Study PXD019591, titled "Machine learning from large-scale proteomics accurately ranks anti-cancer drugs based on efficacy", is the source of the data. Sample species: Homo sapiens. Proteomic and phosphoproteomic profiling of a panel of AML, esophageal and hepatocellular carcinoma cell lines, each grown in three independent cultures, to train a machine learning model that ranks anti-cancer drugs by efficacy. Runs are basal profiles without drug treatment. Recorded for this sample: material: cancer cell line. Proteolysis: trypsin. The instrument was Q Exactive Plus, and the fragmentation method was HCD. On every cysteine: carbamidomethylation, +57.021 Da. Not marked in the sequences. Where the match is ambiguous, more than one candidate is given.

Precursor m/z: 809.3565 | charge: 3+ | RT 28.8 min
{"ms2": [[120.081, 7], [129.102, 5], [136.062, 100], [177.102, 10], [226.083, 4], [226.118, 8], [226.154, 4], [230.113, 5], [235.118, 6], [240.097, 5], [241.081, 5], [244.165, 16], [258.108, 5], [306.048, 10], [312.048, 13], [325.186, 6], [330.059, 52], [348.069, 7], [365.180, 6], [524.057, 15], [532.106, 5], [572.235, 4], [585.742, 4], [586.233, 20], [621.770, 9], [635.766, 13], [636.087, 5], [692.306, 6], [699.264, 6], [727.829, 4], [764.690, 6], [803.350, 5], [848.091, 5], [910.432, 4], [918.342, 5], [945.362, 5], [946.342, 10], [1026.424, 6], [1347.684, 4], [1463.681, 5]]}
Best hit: QESCSPHHPQVLAQQGSGSS[+79.9663]PK, 0.60; alternatively QESCSPHHPQVLAQQGSGS[+79.9663]SPK, 0.15; alternatively QESCSPHHPQVLAQQGS[+79.9663]GSSPK, 0.15
The doubt is over which residue is modified.
Protein match: Zinc finger protein 687 (ZNF687, Q8N1G0)
Residues: 223-244
Neutral mass: 2425.048 Da
Fragment ions, taking the likeliest candidate:
244.165	y(2)
699.264	y(7)
1026.424	y(10)
1463.681	y(14)
258.108	b(2)
129.102	y(1)-H2O
226.154	y(2)-H2O
365.180	y(8)-H3PO4++
240.097	b(2)-H2O
241.081	b(2)-NH3
945.362	b(8)-H2O
946.342	b(8)-NH3
585.742	b(10)-H2O++
586.233	b(10)-NH3++
635.766	b(11)-NH3++
692.306	b(12)-NH3++
727.829	b(13)-NH3++
230.113	a(2)
803.350	parent-H2O+++
325.186	internal PQV